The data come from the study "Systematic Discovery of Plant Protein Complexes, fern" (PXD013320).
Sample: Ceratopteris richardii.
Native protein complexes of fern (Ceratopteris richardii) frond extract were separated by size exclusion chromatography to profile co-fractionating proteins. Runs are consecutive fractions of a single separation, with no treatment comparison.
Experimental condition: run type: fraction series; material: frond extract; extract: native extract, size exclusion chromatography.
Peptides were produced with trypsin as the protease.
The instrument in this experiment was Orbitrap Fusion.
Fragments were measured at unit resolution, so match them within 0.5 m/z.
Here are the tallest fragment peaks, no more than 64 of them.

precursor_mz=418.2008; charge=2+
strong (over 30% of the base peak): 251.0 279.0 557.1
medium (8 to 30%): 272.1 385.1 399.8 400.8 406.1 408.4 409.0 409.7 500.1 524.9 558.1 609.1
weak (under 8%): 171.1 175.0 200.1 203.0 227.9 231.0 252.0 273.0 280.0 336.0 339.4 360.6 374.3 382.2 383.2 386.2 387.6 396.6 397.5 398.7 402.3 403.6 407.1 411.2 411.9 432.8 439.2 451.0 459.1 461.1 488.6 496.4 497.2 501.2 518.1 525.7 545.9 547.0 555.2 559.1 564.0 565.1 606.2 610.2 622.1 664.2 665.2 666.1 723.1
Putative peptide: DYGDIPR
Est. probability: 99%
Modified residues: none; Formula: C36H54N10O13; Calculated monoisotopic mass: 834.3872 Da; Error: -0.2 ppm; Explained intensity: 56%; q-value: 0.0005; Organism: Ceratopteris richardii; Precursor neutral mass: 834.387 Da; Order taken from the database: D1-Y2
Interpreted peaks: y1 (175.0) | a2 (251.0) | y2 (272.1) | b2 (279.0) | b3 (336.0) | y3 (385.1) | y3 13C (386.2) | parent-H2O++ (409.0) | b4 (451.0) | y4 (500.1) | y4 13C (501.2) | y5 (557.1) | y5 13C (558.1) | b5 (564.0)